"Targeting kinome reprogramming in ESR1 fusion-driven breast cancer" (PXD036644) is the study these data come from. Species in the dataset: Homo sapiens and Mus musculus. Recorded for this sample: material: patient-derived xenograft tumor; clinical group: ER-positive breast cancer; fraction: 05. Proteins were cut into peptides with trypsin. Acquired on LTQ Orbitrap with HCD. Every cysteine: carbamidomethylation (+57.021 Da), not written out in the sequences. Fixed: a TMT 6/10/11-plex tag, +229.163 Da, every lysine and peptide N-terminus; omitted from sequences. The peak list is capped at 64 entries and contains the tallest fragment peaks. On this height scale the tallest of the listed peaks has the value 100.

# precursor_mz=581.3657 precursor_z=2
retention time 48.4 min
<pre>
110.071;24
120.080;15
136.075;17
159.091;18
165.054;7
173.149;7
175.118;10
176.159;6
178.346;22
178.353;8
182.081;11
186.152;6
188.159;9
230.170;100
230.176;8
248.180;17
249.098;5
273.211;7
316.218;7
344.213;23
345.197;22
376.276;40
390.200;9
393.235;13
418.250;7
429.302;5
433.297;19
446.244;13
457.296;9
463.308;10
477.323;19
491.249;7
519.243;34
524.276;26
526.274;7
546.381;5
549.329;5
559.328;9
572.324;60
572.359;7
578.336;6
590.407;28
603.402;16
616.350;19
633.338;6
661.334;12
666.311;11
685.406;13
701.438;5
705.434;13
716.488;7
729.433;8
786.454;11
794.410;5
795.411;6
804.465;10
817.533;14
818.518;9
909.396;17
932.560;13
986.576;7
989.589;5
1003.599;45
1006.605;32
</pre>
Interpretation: DTLGIGK - more likely than not, 65% / DTLGLGK - less likely, 35%
Neutral mass: 1160.717 Da
Peak identities, assuming the first: {"y1": 376.276, "y2": 433.297, "y3": 546.381, "y4": 603.402, "y5": 716.488, "y6": 817.533, "b1": 345.197, "b2": 446.244, "b3": 559.328, "b4": 616.350, "b5": 729.433, "b6": 786.454, "a2": 418.250, "a5": 701.438, "p-H2O++": 572.359, "whole tag": 230.170}